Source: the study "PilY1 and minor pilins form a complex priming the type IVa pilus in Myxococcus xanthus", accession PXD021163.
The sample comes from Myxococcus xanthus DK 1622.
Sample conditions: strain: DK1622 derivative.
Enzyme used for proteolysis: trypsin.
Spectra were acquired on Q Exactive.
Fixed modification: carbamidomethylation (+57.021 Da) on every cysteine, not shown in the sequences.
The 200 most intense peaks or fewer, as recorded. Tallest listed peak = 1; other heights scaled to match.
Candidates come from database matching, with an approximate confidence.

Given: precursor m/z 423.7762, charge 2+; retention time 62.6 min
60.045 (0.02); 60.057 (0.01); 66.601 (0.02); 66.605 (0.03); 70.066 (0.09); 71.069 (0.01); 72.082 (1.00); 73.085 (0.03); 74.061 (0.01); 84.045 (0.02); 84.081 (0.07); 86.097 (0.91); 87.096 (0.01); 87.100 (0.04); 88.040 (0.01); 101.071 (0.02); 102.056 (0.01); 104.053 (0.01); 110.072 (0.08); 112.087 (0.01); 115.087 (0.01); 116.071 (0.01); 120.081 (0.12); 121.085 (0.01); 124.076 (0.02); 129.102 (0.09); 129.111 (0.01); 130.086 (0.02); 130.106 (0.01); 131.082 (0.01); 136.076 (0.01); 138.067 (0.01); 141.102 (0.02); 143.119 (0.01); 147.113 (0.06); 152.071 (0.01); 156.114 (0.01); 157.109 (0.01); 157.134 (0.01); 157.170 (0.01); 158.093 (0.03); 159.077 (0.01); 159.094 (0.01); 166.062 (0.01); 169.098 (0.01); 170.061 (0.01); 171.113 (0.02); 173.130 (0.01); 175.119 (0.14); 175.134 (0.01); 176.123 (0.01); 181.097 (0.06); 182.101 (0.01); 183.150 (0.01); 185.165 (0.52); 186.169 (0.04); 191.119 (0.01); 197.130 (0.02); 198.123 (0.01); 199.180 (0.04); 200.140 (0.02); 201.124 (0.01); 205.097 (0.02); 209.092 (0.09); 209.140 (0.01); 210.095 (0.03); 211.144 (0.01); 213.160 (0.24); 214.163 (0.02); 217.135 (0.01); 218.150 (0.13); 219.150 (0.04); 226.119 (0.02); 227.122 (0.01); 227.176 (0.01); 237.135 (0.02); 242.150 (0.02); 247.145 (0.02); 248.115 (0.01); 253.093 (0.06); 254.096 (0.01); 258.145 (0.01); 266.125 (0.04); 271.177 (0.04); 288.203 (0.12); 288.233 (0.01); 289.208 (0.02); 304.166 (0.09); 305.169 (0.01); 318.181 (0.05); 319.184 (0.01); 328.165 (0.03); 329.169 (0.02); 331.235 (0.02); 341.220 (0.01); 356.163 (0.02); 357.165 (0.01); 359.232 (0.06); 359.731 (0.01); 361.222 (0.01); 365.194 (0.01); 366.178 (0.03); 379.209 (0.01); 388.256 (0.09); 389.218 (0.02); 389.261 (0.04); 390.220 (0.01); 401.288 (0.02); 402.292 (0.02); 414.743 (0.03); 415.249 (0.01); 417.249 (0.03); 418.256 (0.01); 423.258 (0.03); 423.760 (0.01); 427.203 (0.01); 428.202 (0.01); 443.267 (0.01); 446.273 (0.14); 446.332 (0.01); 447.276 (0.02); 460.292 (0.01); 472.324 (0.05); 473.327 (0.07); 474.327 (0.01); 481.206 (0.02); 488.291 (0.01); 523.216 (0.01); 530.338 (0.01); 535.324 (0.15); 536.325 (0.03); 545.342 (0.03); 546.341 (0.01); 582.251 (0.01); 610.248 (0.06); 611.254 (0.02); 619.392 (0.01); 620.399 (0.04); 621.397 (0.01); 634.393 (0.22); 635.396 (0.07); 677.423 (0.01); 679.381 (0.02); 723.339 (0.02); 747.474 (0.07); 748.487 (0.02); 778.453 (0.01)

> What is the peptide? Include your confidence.
VLVFGLAK (confidence 99%)

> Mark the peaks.
72.082 V immonium, 73.085 V immonium iso1, 84.081 K-17 immonium, 86.097 L/I immonium, 87.100 L/I immonium iso1, 120.081 F immonium, 121.085 F immonium iso1, 129.102 y1-18, 130.086 y1-17, 130.106 y1-18 iso1, 143.119 int(GL-28), 147.113 y1, 171.113 int(GL), 185.165 a2, 186.169 a2 iso1, 200.140 y2-18, 201.124 y2-17, 205.097 int(FG), 213.160 b2, 214.163 b2 iso1, 218.150 y2, 219.150 int(VF-28), 242.150 int(GLA), 247.145 int(VF), 304.166 int(VFG), 305.169 int(VFG) iso1, 318.181 int(FGL), 319.184 int(FGL) iso1, 331.235 y3, 388.256 y4, 389.218 int(FGLA), 389.261 y4 iso1, 390.220 int(FGLA) iso1, 417.249 int(LVFG), 418.256 int(LVFG) iso1, 535.324 y5, 536.325 y5 iso1, 634.393 y6, 635.396 y6 iso1, 747.474 y7
Probably co-isolated: DHIDELVSALR (3+), giving 175.119 y1, 253.093 b2, 288.203 y2, 366.178 b3, 446.273 y4, 481.206 b4, 545.342 y5, 610.248 b5